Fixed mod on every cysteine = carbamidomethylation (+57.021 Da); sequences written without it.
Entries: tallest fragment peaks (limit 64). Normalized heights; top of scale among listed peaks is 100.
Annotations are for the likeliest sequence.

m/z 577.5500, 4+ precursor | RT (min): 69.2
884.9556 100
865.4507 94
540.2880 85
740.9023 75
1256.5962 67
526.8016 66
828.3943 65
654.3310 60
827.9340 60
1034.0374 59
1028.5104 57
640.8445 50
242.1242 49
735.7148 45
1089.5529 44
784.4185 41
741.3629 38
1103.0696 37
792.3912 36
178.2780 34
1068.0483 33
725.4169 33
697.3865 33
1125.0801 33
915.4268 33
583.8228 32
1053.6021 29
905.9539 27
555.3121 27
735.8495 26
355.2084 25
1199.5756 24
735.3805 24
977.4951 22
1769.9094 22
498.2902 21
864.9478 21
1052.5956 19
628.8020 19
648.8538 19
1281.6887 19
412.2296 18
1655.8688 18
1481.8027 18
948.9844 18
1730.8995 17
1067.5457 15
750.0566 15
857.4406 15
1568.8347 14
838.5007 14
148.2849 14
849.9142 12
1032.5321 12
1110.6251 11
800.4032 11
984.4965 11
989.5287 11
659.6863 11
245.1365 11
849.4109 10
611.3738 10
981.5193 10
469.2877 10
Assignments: 884.9556 = z17++; 540.2880 = c5; 740.9023 = z14++; 1256.5962 = c13; 526.8016 = z9++; 828.3943 = c8; 654.3310 = c6; 827.9340 = z16++; 1034.0374 = z20++; 1028.5104 = c10; 640.8445 = z12++; 242.1242 = c2; 735.7148 = z21+++ isotope; 1089.5529 = c21++; 784.4185 = z15++; 741.3629 = c7; 792.3912 = c16++; 725.4169 = z6; 697.3865 = z13++; 915.4268 = c9; 583.8228 = z11++; 1053.6021 = z9+H; 905.9539 = c18++; 555.3121 = z10++; 735.8495 = c15++; 355.2084 = c3; 1199.5756 = c12; 735.3805 = z21+++; 977.4951 = z19++; 1769.9094 = z17+H; 498.2902 = z4; 1052.5956 = z9; 628.8020 = c13++; 1281.6887 = z12+H; 412.2296 = c4; 1655.8688 = z16+H; 1481.8027 = z14+H; 948.9844 = z18++; 1568.8347 = z15+H; 838.5007 = z7; 849.9142 = c17++ isotope; 1032.5321 = c20++; 1110.6251 = z10+H; 245.1365 = z2; 849.4109 = c17++; 611.3738 = z5; 469.2877 = z8++
Peptide call: SHLGQNSSSLNGGDVINLRPNK
Estimated probability: 0.99
Close rivals: nothing close
Calculated mass: 2306.1727 Da
Precursor error: -0.8 ppm
Matched intensity: 80%
Cleavages seen: 20 of 21
Protein: Ras-related protein Rab-23 (Rab23, P35288)
Protein positions: 200-221
Neutral mass: 2306.171 Da

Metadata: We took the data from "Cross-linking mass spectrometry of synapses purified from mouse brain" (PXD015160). Sampled organism(s): Mus musculus. Recorded for this sample: material: hippocampal synaptosomes; treatment: DSSO cross-linking. Enzyme used for proteolysis: trypsin. Run on LTQ Orbitrap, fragmented with ETD.